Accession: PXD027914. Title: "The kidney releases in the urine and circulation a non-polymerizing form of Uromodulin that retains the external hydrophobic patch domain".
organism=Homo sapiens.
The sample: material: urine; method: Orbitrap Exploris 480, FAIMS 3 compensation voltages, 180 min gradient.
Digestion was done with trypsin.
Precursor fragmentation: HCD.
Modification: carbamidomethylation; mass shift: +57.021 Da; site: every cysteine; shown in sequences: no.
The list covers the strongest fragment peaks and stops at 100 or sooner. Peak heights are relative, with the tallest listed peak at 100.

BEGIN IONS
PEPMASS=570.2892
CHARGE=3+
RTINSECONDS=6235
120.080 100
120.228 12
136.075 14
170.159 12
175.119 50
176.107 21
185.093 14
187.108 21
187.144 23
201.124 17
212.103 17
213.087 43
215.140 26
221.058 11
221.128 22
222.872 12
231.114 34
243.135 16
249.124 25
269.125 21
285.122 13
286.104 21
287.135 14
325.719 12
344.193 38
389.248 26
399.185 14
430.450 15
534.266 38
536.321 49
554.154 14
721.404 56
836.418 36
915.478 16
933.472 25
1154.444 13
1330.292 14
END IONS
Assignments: y1 175.119; y3 389.248; y4 536.321; y6 721.404; y7 836.418; y8 933.472; b2 249.124; y8-H2O 915.478; b2-H2O 231.114; b3-H2O 344.193; a2 221.128; int(DP-CO) 185.093; int(TI-CO) 187.144; int(DP) 213.087; int(TI) 215.140; int(LE) 243.135; immonium F 120.080
Likeliest peptide: FTILEGDPDGQFTIR (99%)
Mods: none; Molecular formula: C77H117N19O25; Mass error: -0.6 ppm; Intensity explained: 65%; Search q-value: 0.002; Neutral mass: 1707.846 Da; Order taken from the database: F1-T2, I3-D7, G10-Q11, T13-I14